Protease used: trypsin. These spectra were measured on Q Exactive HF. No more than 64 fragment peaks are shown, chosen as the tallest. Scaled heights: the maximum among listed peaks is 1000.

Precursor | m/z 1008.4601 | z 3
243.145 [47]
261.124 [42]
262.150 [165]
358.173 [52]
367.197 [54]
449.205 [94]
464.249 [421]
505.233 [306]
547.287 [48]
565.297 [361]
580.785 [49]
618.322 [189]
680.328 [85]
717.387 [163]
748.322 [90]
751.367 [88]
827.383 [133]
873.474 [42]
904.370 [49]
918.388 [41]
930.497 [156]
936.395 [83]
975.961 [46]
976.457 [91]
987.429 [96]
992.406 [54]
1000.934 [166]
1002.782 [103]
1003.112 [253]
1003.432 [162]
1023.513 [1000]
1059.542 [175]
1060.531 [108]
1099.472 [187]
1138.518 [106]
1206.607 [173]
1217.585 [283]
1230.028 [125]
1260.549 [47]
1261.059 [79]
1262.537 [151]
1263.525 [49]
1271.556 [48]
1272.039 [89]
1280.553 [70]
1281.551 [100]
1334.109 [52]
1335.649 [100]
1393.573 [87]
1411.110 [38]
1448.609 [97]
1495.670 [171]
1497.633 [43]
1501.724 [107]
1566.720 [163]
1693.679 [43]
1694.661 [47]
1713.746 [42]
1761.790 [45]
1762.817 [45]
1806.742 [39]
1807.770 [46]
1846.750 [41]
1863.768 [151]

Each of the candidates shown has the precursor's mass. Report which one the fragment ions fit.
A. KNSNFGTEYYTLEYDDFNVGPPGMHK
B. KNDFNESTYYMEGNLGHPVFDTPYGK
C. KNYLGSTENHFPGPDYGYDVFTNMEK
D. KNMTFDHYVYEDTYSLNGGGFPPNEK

Choice B, KNDFNESTYYMEGNLGHPVFDTPYGK. Count the b and y ions that match: 1 for A, 25 for B, 2 for C and 3 for D.

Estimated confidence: 0.99
Annotation:
  243.145 b_2
  261.124 internal PY
  358.173 b_3
  367.197 y_3
  464.249 y_4
  505.233 b_4
  547.287 y_5-18
  565.297 y_5
  580.785 y_10^2+
  680.328 y_6
  748.322 b_6
  751.367 y_14^2+
  827.383 y_7
  918.388 b_8-18
  936.395 b_8
  992.406 b_17-17^2+
  1000.934 b_17^2+
  1002.782 precursor-17^3+
  1003.112 precursor-17^3+ 13C
  1023.513 y_9
  1099.472 b_9
  1138.518 y_20^2+
  1217.585 y_11
  1230.028 b_21^2+
  1262.537 b_10
  1271.556 b_22-18^2+
  1272.039 b_22-17^2+
  1280.553 b_22^2+
  1393.573 b_11
  1501.724 y_14
  1693.679 b_14
  1806.742 b_15
  1846.750 b_16-17
  1863.768 b_16